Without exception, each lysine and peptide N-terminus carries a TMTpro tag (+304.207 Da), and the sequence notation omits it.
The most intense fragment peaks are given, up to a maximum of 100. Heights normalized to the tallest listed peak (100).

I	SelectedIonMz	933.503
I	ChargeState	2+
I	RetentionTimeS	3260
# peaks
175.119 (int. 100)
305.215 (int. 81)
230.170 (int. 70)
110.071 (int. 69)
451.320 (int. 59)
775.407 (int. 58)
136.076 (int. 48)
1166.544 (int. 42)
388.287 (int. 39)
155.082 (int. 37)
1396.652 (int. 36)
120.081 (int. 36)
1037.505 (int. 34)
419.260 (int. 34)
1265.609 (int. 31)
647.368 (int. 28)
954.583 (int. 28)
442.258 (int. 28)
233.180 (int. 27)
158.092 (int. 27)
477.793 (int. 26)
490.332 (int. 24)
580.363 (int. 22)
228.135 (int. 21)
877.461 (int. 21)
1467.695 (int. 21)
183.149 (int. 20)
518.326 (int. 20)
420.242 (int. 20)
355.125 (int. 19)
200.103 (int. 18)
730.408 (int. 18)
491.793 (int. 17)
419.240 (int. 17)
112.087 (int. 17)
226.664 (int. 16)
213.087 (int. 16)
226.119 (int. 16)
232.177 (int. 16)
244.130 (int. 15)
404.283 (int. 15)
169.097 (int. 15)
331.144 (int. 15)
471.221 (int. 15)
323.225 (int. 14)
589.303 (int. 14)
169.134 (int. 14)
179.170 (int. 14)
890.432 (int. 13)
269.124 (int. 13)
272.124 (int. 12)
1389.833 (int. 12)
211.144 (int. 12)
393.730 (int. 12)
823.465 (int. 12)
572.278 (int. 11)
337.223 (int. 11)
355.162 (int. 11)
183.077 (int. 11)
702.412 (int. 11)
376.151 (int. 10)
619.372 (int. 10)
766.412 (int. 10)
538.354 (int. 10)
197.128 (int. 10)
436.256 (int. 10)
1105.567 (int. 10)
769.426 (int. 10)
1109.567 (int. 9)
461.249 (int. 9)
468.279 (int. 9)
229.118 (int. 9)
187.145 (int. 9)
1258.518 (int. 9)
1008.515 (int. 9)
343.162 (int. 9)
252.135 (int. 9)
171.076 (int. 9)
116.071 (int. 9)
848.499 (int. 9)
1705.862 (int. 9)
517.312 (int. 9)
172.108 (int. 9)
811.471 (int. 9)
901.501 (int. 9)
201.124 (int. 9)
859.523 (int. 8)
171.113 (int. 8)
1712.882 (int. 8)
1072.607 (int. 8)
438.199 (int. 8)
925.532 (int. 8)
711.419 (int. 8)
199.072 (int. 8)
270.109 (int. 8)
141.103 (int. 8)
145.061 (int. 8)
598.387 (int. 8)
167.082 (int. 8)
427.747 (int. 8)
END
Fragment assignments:
mz,ion
120.081,F immonium
305.215,tag ion
419.260,b1
451.320,y1
490.332,a2
518.326,b2
580.363,y2
619.372,a3
647.368,b3
730.408,b4-CH4SO
901.501,precursor-CH4SO++
925.532,y5
1008.515,b6-CH4SO
1072.607,y6
1109.567,b7-CH4SO
Matches: {"NVEM[+15.9949]FMTIEK": "90%"}
Modifications: oxidation on M4; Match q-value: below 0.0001; From protein: SWI/SNF complex subunit SMARCC2 (SMARCC2, Q8TAQ2); Location: 120-129; Protein's organism: Homo sapiens; Measured neutral mass: 1864.991 Da; Residues whose order the peaks leave open: M6-I8

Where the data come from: Material from Homo sapiens was analysed. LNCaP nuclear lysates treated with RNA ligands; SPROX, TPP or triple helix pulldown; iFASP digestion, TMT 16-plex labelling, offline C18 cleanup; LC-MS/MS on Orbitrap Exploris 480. Sample details: strain: LNCaP; material: nuclear lysate. The enzyme used for digestion was trypsin. Recorded with HCD fragmentation (instrument: Orbitrap Exploris 480).